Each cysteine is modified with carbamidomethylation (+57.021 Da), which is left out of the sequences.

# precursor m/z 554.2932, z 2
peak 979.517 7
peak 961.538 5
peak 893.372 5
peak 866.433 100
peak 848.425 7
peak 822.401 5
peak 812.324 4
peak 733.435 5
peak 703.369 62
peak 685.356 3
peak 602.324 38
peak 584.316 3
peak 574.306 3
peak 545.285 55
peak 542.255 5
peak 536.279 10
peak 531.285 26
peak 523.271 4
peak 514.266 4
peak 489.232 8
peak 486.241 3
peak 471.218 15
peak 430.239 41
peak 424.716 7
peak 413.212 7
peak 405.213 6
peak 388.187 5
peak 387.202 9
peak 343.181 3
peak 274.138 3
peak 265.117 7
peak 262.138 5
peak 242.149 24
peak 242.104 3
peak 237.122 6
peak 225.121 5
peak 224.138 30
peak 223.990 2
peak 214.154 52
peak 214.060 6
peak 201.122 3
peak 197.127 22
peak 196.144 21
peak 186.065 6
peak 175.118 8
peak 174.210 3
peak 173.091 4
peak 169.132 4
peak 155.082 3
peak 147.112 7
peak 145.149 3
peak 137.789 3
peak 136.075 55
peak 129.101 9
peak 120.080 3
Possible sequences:
1) QLYTATPGTR (high, 99%)
Mass error: -0.2 ppm; Share of listed intensity explained: 78%; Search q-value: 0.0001; Source protein: Nucleosome-remodeling factor subunit NURF301-like (nurf-1, Q6BER5); Protein positions: 1495-1504; Protein's organism: Caenorhabditis elegans; Order not shown by the fragments: P7-T9
What each peak is:
- Imm-Y, 136.075
- int(PG), 155.082
- int(TA), 173.091
- y1, 175.118
- a2, 214.154
- b2-H2O, 224.138
- b2-NH3, 225.121
- int(YT-CO), 237.122
- b2, 242.149
- int(YT), 265.117
- int(TAT), 274.138
- y7-H2O^2+, 343.181
- b3-H2O, 387.202
- b3-NH3, 388.187
- b3, 405.213
- y4-NH3, 413.212
- y8-H2O^2+, 424.716
- y4, 430.239
- b4-NH3, 489.232
- y5, 531.285
- prec-H2O^2+, 545.285
- y6-H2O, 584.316
- y6, 602.324
- y7-H2O, 685.356
- y7, 703.369
- y8-H2O, 848.425
- y8, 866.433
- y9, 979.517

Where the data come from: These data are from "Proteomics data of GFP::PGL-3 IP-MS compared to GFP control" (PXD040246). The sample was sourced from Caenorhabditis elegans. For digestion, trypsin was used. Data were collected with HCD fragmentation on Orbitrap Exploris 480.